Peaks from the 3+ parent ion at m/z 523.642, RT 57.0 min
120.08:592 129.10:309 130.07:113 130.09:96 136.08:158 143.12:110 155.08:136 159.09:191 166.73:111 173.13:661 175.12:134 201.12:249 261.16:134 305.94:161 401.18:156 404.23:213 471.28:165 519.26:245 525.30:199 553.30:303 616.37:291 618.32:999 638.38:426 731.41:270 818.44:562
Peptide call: LKEPGLLSLVDWAK, near certain
Mods: none
Formula: C74H121N17O20
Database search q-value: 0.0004
Measured neutral mass: 1567.904 Da
Stretches of unproven order: L1-G5, W12-K14
Assignments:
404.23	y3
519.26	y4
618.32	y5
731.41	y6
818.44	y7
525.30	b5
638.38	b6
129.10	y1-H2O
130.09	y1-NH3
201.12	y2-NH3
155.08	internal-PG
401.18	internal-VDW
159.09	imm W

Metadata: The sample under study is from Homo sapiens. The peptides result from digestion with trypsin. Mass spectrometer: Q Exactive HF. Fragmentation method: HCD.